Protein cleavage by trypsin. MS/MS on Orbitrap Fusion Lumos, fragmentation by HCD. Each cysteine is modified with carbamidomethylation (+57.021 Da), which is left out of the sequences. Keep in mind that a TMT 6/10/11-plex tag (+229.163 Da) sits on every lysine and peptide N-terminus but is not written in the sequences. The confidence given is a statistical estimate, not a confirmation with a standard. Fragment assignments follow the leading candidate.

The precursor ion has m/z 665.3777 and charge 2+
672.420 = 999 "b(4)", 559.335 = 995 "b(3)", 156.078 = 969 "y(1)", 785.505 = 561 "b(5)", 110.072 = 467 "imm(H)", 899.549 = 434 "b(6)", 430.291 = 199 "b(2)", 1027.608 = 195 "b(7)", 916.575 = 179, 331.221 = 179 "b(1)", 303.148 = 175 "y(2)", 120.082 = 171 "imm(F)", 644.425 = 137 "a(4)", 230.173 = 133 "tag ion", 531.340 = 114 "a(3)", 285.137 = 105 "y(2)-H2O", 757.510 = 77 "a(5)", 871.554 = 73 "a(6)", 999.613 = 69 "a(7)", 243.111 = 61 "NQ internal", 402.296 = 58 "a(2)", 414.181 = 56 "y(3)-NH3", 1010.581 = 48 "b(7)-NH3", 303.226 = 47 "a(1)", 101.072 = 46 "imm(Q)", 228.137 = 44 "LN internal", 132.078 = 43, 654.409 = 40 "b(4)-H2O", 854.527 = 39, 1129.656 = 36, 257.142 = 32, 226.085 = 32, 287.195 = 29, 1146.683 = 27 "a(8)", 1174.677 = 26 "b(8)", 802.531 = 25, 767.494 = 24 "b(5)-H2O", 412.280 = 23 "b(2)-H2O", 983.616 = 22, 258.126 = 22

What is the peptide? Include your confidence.
1. TVELLNQFH - 0.99